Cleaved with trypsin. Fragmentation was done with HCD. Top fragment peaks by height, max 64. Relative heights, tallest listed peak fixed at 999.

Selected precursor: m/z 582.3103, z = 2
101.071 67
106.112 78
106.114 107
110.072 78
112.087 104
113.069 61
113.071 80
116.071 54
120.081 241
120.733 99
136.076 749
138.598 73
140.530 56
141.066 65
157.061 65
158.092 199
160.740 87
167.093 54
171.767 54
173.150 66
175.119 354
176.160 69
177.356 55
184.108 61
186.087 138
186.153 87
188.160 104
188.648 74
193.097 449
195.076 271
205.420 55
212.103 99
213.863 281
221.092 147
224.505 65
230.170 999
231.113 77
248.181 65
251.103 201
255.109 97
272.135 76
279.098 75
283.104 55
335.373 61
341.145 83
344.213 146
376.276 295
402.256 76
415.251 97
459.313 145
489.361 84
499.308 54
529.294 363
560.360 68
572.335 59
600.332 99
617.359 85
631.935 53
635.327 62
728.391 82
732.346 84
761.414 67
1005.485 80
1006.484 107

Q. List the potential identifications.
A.
- (tmt)-NANAQFNR [98%]

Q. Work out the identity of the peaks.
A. 101.071 = imm. Q, 112.087 = imm. R-NH3, 120.081 = imm. F, 158.092 = y1-NH3, 175.119 = y1, 230.170 = whole tag, 272.135 = y2-NH3, 344.213 = b1, 415.251 = b2, 529.294 = b3, 572.335 = a4, 600.332 = b4, 635.327 = y5, 728.391 = b5, 732.346 = y6-NH3

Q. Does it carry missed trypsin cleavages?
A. It has none.

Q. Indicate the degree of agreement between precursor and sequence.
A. Error in ppm: +1.2 (calculated m/z 582.3096).